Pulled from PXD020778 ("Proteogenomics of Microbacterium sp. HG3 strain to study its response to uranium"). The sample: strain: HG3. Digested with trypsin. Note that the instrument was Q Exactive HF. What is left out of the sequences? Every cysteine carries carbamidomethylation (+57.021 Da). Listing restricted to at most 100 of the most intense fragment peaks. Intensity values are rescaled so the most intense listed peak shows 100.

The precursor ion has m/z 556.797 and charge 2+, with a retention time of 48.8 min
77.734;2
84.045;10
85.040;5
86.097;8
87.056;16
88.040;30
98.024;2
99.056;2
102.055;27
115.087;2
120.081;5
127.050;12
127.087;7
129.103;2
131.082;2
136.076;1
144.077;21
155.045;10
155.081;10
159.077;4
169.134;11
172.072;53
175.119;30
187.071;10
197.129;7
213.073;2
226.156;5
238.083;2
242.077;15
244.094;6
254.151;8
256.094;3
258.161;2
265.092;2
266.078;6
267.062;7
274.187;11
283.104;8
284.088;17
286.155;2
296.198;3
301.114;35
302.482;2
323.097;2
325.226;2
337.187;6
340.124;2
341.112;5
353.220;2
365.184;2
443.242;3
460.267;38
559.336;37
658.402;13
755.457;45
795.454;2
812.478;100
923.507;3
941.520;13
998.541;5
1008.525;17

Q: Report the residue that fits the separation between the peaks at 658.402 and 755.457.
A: The step is 97.055; proline (P) has residue mass 97.053 and matches it.

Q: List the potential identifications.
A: NGEGPVVWVR
Reliability: confident
Close rivals: none

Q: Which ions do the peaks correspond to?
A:
- 812.478: y7
- 172.072: b2
- 755.457: y6
- 460.267: y3
- 559.336: y4
- 301.114: b3
- 175.119: y1
- 102.055: imm(E)
- 144.077: a2
- 284.088: b3-NH3
- 87.056: a1
- 658.402: y5
- 941.520: y8
- 274.187: y2
- 169.134: internal PV-CO
- 187.071: internal GE
- 155.045: b2-NH3
- 84.045: imm(E-H2O)
- 155.081: internal GP
- 283.104: b3-H2O
- 254.151: internal GPV
- 127.087: internal GP-CO
- 197.129: internal PV
- 244.094: internal GEG
- 341.112: b4-NH3
- 998.541: y9
- 159.077: internal GE-CO
- 443.242: y3-NH3
- 923.507: y8-H2O
- 296.198: internal PVV
- 795.454: y7-NH3
- 286.155: internal VW
- 340.124: b4-H2O
- 258.161: internal VW-CO
- 353.220: internal GPVV

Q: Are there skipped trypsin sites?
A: Zero.

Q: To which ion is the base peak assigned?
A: The ion y7 gives the peak at m/z 812.478; it corresponds to the last 7 residues (GPVVWVR), charge 1+.

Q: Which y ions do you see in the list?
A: y1, y2, y3, y4, y5, y6, y7, y8 and y9.